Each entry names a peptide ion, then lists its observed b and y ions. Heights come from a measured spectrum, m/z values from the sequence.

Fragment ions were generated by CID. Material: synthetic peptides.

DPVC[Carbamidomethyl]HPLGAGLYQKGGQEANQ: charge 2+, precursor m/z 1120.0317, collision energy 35
```text
312.155 41 b3
332.156 110 y3
461.199 253 y4
472.186 541 b4
559.277 79 b11 2+
589.258 198 y5
609.245 3660 b5
618.304 114 y11 2+
646.279 409 y6
682.334 170 y13 2+
703.301 1343 y7
706.298 254 b6
767.386 147 y15 2+
768.885 140 b14 2+
797.396 439 b15 2+
815.913 884 y16 2+
819.382 2269 b7
825.906 191 b16 2+
831.396 2903 y8
876.403 1484 b8
884.442 1808 y17 2+
889.936 1249 b17 2+
947.440 3806 b9
954.457 2927 b18 2+
959.454 1388 y9
964.458 4761 y18 2+
989.976 7280 b19 2+
1004.462 1240 b10
1013.992 4980 y19 2+
1117.546 20 b11
1122.517 232 y10
1235.601 807 y11
1280.609 3271 b12
1292.623 4011 y12
1363.660 1490 y13
1408.668 3857 b13
1420.682 5220 y14
1533.766 834 y15
1536.763 3608 b14
1593.784 349 b15
1630.818 10000 y16
1650.806 615 b16
1767.877 920 y17
1778.864 511 b17
1907.907 104 b18
1927.908 401 y18
1978.944 132 b19
```

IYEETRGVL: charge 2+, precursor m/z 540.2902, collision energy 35
```text
231.170 98 y2
277.155 2976 b2
288.192 209 y3
396.698 126 b6 2+
402.217 193 y7 2+
406.197 755 b3
425.209 624 b7 2+
444.293 452 y4
474.743 10000 b8 2+
483.748 2126 y8 2+
535.240 2 b4
545.341 1015 y5
636.288 148 b5
674.383 2024 y6
792.389 868 b6
803.426 8530 y7
849.410 1147 b7
948.479 3391 b8
966.489 827 y8
```

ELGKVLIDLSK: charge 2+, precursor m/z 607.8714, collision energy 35
```text
234.145 1575 y2
243.134 305 b2
288.174 67 y5 2+
300.155 179 b3
347.229 7388 y3
428.250 729 b4
458.297 393 y8 2+
462.256 3972 y4
486.808 5186 y9 2+
491.303 969 b9 2+
527.319 1658 b5
534.819 120 b10 2+
543.350 5278 y10 2+
575.340 3284 y5
640.403 748 b6
688.424 8179 y6
753.487 1327 b7
787.492 10000 y7
868.514 4319 b8
915.587 757 y8
972.609 3650 y9
981.598 1161 b9
1068.630 1019 b10
1085.693 68 y10
```

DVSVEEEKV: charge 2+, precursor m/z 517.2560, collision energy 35
```text
215.103 2429 b2
246.181 516 y2
302.135 606 b3
317.158 12 y5 2+
366.692 34 y6 2+
375.224 334 y3
401.203 469 b4
410.208 526 y7 2+
458.717 3286 b8 2+
504.266 689 y4
530.246 456 b5
633.309 2366 y5
659.288 370 b6
732.377 1091 y6
788.331 1405 b7
819.409 10000 y7
916.426 3064 b8
918.478 49 y8
```

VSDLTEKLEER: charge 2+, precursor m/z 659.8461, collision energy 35
```text
187.108 117 b2
302.135 2128 b3
304.162 5542 y2
387.206 2800 b7 2+
402.217 2944 y6 2+
415.219 1112 b4
433.204 2847 y3
452.740 1530 y7 2+
508.269 367 b9 2+
509.282 5376 y8 2+
516.266 1364 b5
546.288 7627 y4
566.796 7324 y9 2+
610.312 8647 y10 2+
645.309 1636 b6
674.383 6055 y5
773.404 679 b7
803.426 10000 y6
886.488 2321 b8
904.473 9038 y7
1015.531 3127 b9
1017.557 1333 y8
1132.584 1169 y9
1144.573 2422 b10
1219.616 479 y10
```

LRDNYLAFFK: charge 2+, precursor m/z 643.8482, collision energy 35
```text
270.192 352 b2
294.181 2773 y2
313.189 94 y5 2+
331.666 16 b5 2+
385.219 609 b3
388.208 54 b6 2+
423.727 203 b7 2+
441.250 2373 y3
497.261 216 b8 2+
499.262 210 b4
509.256 9 y8 2+
512.287 1770 y4
570.795 101 b9 2+
587.306 197 y9 2+
625.371 648 y5
662.326 692 b5
775.410 2289 b6
788.434 179 y6
846.447 6616 b7
902.477 848 y7
993.515 10000 b8
1017.504 1375 y8
1140.584 5293 b9
```

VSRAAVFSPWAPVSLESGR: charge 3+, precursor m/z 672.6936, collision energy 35
```text
232.140 63 y2
243.145 19 b5 2+
281.153 6 y5 2+
319.172 358 y3
324.669 17 y6 2+
343.209 79 b3
366.214 5 b7 2+
374.203 55 y7 2+
409.730 111 b8 2+
414.246 88 b4
422.730 5093 y8 2+
448.215 861 y4
458.248 1761 y9 2+
458.256 1761 b9 2+
485.283 261 b5
551.288 1763 y10 2+
551.296 1763 b10 2+
561.299 898 y5
584.352 340 b6
586.814 4666 b11 2+
599.814 2795 y11 2+
635.341 822 b12 2+
643.330 1018 y12 2+
648.331 1936 y6
684.875 409 b13 2+
716.865 234 y13 2+
728.391 681 b14 2+
731.420 801 b7
747.400 375 y7
766.399 1692 y14 2+
784.933 587 b15 2+
818.452 2310 b8
837.436 38 y16 2+
844.452 10000 y8
849.454 530 b16 2+
892.970 487 b17 2+
915.487 1096 y17 2+
915.489 1096 y9
915.505 1096 b9
921.481 127 b18 2+
1101.569 846 y10
1101.584 846 b10
1172.621 1824 b11
1198.621 211 y11
1269.674 5 b12
1285.654 47 y12
1368.742 7 b13
```

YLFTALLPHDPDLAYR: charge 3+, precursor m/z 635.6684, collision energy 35
```text
205.113 16 y3 2+
277.155 1083 b2
319.169 4 y5 2+
367.695 31 y6 2+
409.219 32 y3
424.223 228 b3
425.209 22 y7 2+
493.738 199 y8 2+
522.303 231 y4
525.271 257 b4
528.797 67 b9 2+
542.265 1548 y9 2+
586.311 64 b10 2+
596.308 527 b5
598.807 1440 y10 2+
637.330 2 y5
655.349 1628 y11 2+
690.867 1205 y12 2+
692.351 104 b12 2+
709.392 378 b6
734.383 218 y6
741.391 2045 y13 2+
748.893 59 b13 2+
814.925 10000 y14 2+
822.476 336 b7
849.410 79 y7
871.467 270 y15 2+
919.529 12 b8
986.469 27 y8
1056.588 7 b9
1083.522 184 y9
1171.615 14 b10
1196.606 19 y10
```

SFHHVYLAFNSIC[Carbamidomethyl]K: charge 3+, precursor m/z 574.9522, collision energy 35
```text
235.108 545 b2
255.116 28 b4 2+
304.651 145 b5 2+
307.143 752 y2
372.167 943 b3
384.689 2891 y6 2+
386.182 1848 b6 2+
420.208 1367 y7 2+
420.228 1367 y3
442.724 5103 b7 2+
476.750 312 y8 2+
478.243 10000 b8 2+
507.260 1653 y4
509.226 602 b4
551.777 6177 b9 2+
558.281 615 y9 2+
607.816 271 y10 2+
608.799 1329 b10 2+
621.302 4382 y5
652.315 806 b11 2+
676.345 196 y11 2+
708.857 795 b12 2+
744.874 1039 y12 2+
768.371 4412 y6
771.357 1389 b6
788.872 3289 b13 2+
818.409 823 y13 2+
839.408 3345 y7
884.441 1322 b7
952.492 1566 y8
955.478 1666 b8
1102.547 37 b9
1115.555 60 y9
1214.624 28 y10
```

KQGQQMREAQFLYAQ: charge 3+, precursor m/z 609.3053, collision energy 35
```text
218.114 587 y2
257.161 20 b2
314.182 16 b3
351.174 32 b6 2+
381.177 818 y3
429.224 49 b7 2+
442.241 30 b4
493.745 55 b8 2+
494.261 268 y4
529.264 286 b9 2+
563.288 88 y9 2+
570.299 69 b5
593.293 694 b10 2+
641.329 321 y5
666.828 790 b11 2+
692.838 71 y11 2+
701.340 33 b6
723.370 3098 b12 2+
756.867 126 y12 2+
769.388 133 y6
785.378 90 y13 2+
804.901 5068 b13 2+
840.420 10000 b14 2+
840.425 10000 y7
849.407 683 y14 2+
857.441 35 b7
969.468 25 y8
986.484 27 b8
1057.521 8 b9
1125.569 7 y9
1332.648 1 b11
1445.732 1 b12
```

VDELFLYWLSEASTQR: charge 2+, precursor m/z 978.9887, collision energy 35
```text
303.178 200 y2
344.145 207 b3
404.225 1622 y3
446.230 95 y8 2+
457.229 501 b4
491.257 3635 y4
539.270 76 y9 2+
562.294 2754 y5
604.298 679 b5
620.801 247 y10 2+
677.344 191 y11 2+
691.337 6602 y6
717.382 2466 b6
750.878 152 y12 2+
778.369 9399 y7
807.420 529 y13 2+
871.941 191 y14 2+
880.445 5825 b7
891.453 4722 y8
929.455 133 y15 2+
1066.524 5513 b8
1077.532 6387 y9
1179.609 10000 b9
1240.596 4709 y10
1266.641 6396 b10
1353.680 2109 y11
1395.683 2135 b11
1466.720 5249 b12
1500.748 812 y12
1553.752 2032 b13
1613.832 125 y13
1654.800 281 b14
1782.859 431 b15
```

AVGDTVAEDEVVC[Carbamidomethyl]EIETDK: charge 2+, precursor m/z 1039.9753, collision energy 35
```text
343.161 499 b4
363.187 1445 y3
444.209 337 b5
492.230 2991 y4
543.277 1600 b6
605.314 1855 y5
611.287 183 y10 2+
614.314 1058 b7
733.322 197 y12 2+
734.357 2062 y6
743.357 2056 b8
818.375 914 y14 2+
858.384 2192 b9
868.898 442 y15 2+
894.387 10000 y7
926.412 1445 y16 2+
954.923 1259 y17 2+
987.427 2786 b10
993.456 9775 y8
1004.457 684 y18 2+
1086.495 3105 b11
1092.524 3501 y9
1185.563 2700 b12
1221.567 2629 y10
1336.594 5889 y11
1345.594 615 b13
1465.636 4849 y12
1474.637 1004 b14
1536.673 9658 y13
1587.721 1882 b15
1635.742 1354 y14
1716.763 1586 b16
1736.789 222 y15
1817.811 520 b17
1851.816 35 y16
1908.838 111 y17
1932.838 848 b18
```

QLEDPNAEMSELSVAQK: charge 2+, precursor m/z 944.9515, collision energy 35
```text
275.171 117 y2
346.208 1776 y3
371.193 446 b3
445.277 751 y4
486.219 986 b4
496.758 44 y9 2+
532.309 2764 y5
561.279 46 y10 2+
583.272 69 b5
645.393 1705 y6
697.315 247 b6
702.345 4358 y13 2+
759.859 1375 y14 2+
768.352 767 b7
774.436 1353 y7
824.380 667 y15 2+
861.468 4380 y8
897.395 1089 b8
992.508 5229 y9
1028.435 803 b9
1115.467 229 b10
1121.551 4805 y10
1192.588 1836 y11
1244.510 466 b11
1306.631 517 y12
1357.594 863 b12
1403.683 10000 y13
1444.626 258 b13
1518.710 2439 y14
1543.694 780 b14
1614.732 263 b15
1647.753 1427 y15
1742.790 224 b16
1760.837 65 y16
```

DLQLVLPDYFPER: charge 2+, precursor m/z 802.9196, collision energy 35
```text
229.118 32 b2
304.162 9 y2
357.177 666 b3
401.214 755 y3
413.690 46 y6 2+
462.217 16 y7 2+
470.261 1556 b4
518.759 17 y8 2+
548.283 680 y4
569.329 4070 b5
624.835 16 y10 2+
682.413 6250 b6
688.864 474 y11 2+
711.346 182 y5
745.406 41 y12 2+
779.466 88 b7
826.373 113 y6
923.426 10000 y7
1036.510 7319 y8
1057.556 583 b9
1135.578 1437 y9
1204.625 1072 b10
1248.662 543 y10
1430.720 29 b12
```